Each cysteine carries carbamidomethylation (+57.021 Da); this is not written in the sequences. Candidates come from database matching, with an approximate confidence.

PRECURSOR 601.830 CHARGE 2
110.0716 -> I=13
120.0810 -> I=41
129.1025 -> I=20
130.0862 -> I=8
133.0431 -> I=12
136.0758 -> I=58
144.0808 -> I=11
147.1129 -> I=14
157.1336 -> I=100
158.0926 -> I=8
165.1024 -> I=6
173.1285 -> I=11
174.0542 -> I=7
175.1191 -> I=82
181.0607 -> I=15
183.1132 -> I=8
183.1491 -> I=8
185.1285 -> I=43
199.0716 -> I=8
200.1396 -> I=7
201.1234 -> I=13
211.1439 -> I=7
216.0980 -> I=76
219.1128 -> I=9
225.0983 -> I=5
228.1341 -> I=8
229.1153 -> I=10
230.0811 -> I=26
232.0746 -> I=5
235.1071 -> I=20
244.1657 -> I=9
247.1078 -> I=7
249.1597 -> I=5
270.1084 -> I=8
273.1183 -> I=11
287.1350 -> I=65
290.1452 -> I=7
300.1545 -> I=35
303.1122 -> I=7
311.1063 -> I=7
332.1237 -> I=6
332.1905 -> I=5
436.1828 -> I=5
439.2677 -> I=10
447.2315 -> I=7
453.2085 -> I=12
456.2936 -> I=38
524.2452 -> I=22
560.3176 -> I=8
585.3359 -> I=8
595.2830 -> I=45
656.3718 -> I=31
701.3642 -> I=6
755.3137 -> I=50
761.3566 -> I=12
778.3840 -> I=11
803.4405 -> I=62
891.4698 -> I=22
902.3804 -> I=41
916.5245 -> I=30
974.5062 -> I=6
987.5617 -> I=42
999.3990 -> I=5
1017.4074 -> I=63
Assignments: 120.0810 is imm(F) | 158.0926 is y1-NH3 | 175.1191 is y1 | 199.0716 is b2-NH3 | 216.0980 is b2 | 270.1084 is b3-NH3 | 287.1350 is b3 | 439.2677 is y4-NH3 | 456.2936 is y4 | 585.3359 is y5 | 656.3718 is y6 | 803.4405 is y7 | 916.5245 is y8 | 987.5617 is y9
Best candidate: SQALFAEPIAR, 99%
Modified residues: none | Elemental formula: C54H87N15O16 | Calculated monoisotopic mass: 1201.6455 Da | Backbone bonds with an ion: 7 of 10 | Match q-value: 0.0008 | From protein: Phosphoglycerate kinase (LOC118262502, A0A0K2CTV7) | Residues: 318-328 | Observed mass: 1201.645 Da | Residues the ladder does not order: S1-Q2, P8-A10

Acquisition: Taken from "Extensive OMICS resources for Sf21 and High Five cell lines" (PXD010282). Species listed for the study: Spodoptera frugiperda and Trichoplusia ni. Recorded for this sample: strain: Sf21; material: cells; extract: tryptic peptides, high pH reversed-phase prefractionated; method: MaxQuant Andromeda peak list, HCD FTMS. Proteolysis was carried out with trypsin. Fragment peaks have been charge-reduced to 1+ wherever their charge could be determined.